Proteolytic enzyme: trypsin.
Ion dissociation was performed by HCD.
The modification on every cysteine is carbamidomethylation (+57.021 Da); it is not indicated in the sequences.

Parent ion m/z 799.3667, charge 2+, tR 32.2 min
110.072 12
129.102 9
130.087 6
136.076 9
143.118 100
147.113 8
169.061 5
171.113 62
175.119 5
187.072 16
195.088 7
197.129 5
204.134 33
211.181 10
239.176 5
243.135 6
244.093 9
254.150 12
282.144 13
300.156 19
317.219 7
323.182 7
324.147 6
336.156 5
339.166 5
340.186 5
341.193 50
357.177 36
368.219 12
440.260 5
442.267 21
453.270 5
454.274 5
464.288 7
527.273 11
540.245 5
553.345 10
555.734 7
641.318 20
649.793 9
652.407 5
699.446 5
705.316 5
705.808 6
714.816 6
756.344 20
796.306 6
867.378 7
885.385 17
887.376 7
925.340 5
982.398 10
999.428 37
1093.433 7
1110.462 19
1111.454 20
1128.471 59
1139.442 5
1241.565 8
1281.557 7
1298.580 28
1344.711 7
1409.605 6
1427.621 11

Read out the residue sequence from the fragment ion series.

Precursor: m/z 799.3667; charge: 2+; neutral mass: 1596.719 Da.

The y series goes from the C-terminus, and its starting value is water plus a proton (19.018):
y1 147.113: +128.095 = K
y2 204.134: +57.021 = G
y3 341.193: +137.059 = H
y4 527.273: +186.080 = W
y5 641.318: +114.045 = N
y6 756.344: +115.026 = D
y7 885.385: +129.041 = E
y8 999.428: +114.043 = N
y9 1128.471: +129.043 = E
y10 1241.565: +113.094 = L/I
y11 1298.580: +57.015 = G
y12 1427.621: +129.041 = E
End of the y ladder to MH+: 170.11 = perhaps A + V, or G + L/I (order unknown)

b ladder, starting at 1.007 for a proton, read from the N-terminus:
b2 171.113: +170.106 = perhaps A + V, or G + L/I (order unknown)
b3 300.156: +129.043 = E
b4 357.177: +57.021 = G

Sequence with mass gaps: (170.106 Da)EGLENEDNWHGK. Read L as L or I.

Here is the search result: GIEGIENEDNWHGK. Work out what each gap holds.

170.106 = GI (calculated 170.106)
Calculated mass 1596.717 Da; observed 1596.719 Da.

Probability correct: 0.99
Labelled peaks: a2 at 143.118 | b2 at 171.113 | y9 at 1128.471 | y3 at 341.193 | y8 at 999.428 | b4 at 357.177 | y2 at 204.134 | y11 at 1298.580 | y9-NH3 at 1111.454 | y5 at 641.318 | y6 at 756.344 | b3 at 300.156 | y9-H2O at 1110.462 | y7 at 885.385 | internal EG at 187.072 | b3-H2O at 282.144 | immonium H at 110.072 | y12 at 1427.621 | y4 at 527.273 | y8-NH3 at 982.398 | y1-H2O at 129.102 | y11^2+ at 649.793 | internal EN at 244.093 | y10 at 1241.565 | y1 at 147.113 | y3-H2O at 323.182 | internal HG at 195.088 | y7-H2O at 867.378 | y11-NH3 at 1281.557 | y9-H2O^2+ at 555.734 | y12-H2O at 1409.605 | internal WH at 324.147 | internal IE at 243.135 | y1-NH3 at 130.087 | internal EG-H2O at 169.061 | b4-H2O at 339.166